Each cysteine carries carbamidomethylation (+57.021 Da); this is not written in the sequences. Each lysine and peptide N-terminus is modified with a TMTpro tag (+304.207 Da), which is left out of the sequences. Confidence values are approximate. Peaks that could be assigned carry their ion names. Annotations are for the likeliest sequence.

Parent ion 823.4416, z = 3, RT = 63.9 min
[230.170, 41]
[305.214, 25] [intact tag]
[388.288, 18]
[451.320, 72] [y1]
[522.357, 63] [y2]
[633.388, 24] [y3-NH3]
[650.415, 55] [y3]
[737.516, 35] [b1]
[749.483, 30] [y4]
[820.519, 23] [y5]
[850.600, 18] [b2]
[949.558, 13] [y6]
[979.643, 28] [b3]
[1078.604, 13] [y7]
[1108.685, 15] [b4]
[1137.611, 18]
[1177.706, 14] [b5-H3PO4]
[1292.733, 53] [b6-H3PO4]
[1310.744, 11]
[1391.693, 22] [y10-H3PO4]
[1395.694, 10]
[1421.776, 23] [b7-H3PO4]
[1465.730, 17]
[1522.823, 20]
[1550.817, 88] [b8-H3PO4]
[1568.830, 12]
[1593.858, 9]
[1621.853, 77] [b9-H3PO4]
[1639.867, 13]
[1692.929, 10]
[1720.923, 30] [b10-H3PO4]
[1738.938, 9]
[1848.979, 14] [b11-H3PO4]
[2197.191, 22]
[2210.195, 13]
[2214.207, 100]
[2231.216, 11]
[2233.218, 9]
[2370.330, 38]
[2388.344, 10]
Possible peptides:
1. KIEES[+79.9663]DEEAVQAK | 99%
Modifications: phosphorylation on S5
Elemental formula: C85[13C]21H178N19[15N]6O38P
Calculated mass: 2467.3029 Da
Precursor error: +0.0 ppm
Explained intensity: 65%
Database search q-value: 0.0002
Protein match: Lysine-specific demethylase 2A (Kdm2a, P59997)
Position in protein: 688-700
Residues the ladder does not order: S5-D6

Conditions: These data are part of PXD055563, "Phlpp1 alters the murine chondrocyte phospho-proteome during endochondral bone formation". The sample was prepared from Mus musculus. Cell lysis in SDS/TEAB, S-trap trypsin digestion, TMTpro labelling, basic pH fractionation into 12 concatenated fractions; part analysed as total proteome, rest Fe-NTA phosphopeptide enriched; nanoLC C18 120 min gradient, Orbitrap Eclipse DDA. Experimental condition: material: chondrocytes; extract: phosphopeptide enriched (Fe-NTA); fraction: 08. The digest was prepared with trypsin.